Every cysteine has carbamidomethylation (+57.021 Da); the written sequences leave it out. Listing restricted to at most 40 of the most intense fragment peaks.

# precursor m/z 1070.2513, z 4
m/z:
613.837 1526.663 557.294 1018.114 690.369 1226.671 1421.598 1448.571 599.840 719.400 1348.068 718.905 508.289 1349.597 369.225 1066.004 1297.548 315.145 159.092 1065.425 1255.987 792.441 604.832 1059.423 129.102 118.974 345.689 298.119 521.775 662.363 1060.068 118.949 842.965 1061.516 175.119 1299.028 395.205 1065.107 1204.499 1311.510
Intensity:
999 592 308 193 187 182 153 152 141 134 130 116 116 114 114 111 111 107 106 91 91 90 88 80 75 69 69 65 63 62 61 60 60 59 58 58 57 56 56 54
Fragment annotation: {"y1 +R": 175.119, "y5": 690.369, "y5^2": 345.689, "y19^2": 1204.499, "y21^2 +GE": 1297.548, "y22^2 +T": 1348.068, "y23^2 +F": 1421.598, "y25^2 +PI": 1526.663, "y25^3": 1018.114, "b4": 395.205, "b5 +L": 508.289, "b10^2": 521.775, "b11^2 +A": 557.294, "b12 +L": 1226.671, "b12^2": 613.837, "b13^2 +P": 662.363, "b14^2 +I": 718.905, "b15^2 +F": 792.441, "b16^2 +T": 842.965, "b12-H2O^2": 604.832, "a2": 129.102, "prec-NH3^4": 1066.004, "b14^2 M+1": 719.400}
Proposed peptide: GVTHLKPGDHALPIFTGECGECTYCKSEESNLCELLR
Match confidence: fairly confident, 90%
Molecular formula: C181H285N51O61S4; Error: +2.6 ppm; Bond coverage: 12 of 36; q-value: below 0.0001; Measured neutral mass: 4276.976 Da

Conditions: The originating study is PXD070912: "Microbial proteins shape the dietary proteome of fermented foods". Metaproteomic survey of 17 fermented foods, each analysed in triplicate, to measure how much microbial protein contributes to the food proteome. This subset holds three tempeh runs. Sample conditions: material: tempeh; extract: SDS lysate, S-Trap tryptic peptides. Proteolysis was carried out with trypsin. Acquired on Orbitrap Exploris 480 with HCD.